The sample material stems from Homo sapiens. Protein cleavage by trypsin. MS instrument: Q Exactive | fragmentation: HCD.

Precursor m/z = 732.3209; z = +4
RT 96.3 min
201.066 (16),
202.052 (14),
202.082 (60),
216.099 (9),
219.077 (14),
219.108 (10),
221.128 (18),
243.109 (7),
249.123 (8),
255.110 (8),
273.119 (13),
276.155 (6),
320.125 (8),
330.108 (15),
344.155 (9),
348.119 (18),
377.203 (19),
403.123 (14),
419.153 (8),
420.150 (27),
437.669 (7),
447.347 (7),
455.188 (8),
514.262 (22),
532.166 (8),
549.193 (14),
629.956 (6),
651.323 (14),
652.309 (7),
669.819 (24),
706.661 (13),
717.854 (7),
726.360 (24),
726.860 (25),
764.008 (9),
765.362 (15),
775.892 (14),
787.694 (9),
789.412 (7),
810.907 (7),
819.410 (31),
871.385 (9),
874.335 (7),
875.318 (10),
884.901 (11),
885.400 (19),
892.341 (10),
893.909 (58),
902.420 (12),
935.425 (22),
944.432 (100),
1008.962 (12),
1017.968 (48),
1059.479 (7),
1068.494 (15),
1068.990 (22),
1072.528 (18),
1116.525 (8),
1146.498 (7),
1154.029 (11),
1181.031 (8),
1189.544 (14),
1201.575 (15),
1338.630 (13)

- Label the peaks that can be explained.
  m/z 276.155: y2+
m/z 377.203: y3+
m/z 514.262: y4+
m/z 651.323: y5+
m/z 765.362: y6+
m/z 902.420: y7+
m/z 1072.528: y9+
m/z 1201.575: y10+
m/z 1338.630: y11+
m/z 669.819: y11++
m/z 726.360: y12++
m/z 775.892: y13++
m/z 819.410: y14++
m/z 893.909: y15++
m/z 944.432: y16++
m/z 629.956: y16+++
m/z 1017.968: y17++
m/z 1068.494: y18++
m/z 1154.029: y20++
m/z 1189.544: y21++
m/z 202.082: b2+
m/z 420.150: b3+
m/z 549.193: b4+
m/z 892.341: b8+
m/z 249.123: y4-NH3++
m/z 885.400: y7-NH3+
m/z 717.854: y12-NH3++
m/z 884.901: y15-H2O++
m/z 935.425: y16-H2O++
m/z 1008.962: y17-H2O++
m/z 1059.479: y18-H2O++
m/z 1181.031: y21-NH3++
m/z 403.123: b3-NH3+
m/z 532.166: b4-NH3+
m/z 874.335: b8-H2O+
m/z 875.318: b8-NH3+
m/z 216.099: int(NT)
m/z 243.109: int(AGN)
m/z 255.110: int(GNT-H2O)
m/z 273.119: int(GNT)
m/z 320.125: int(W(+31.99)E-CO)
m/z 330.108: int(W(+31.99)E-H2O)
m/z 344.155: int(AGNT)
m/z 348.119: int(W(+31.99)E)
m/z 419.153: int(W(+31.99)EA)
m/z 726.860: y12++ M+1
m/z 1068.990: y18++ M+1

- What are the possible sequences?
  SNW(+31.99)EAGNTFTC(+45.99)SVLHEGLHNHHTEK - probable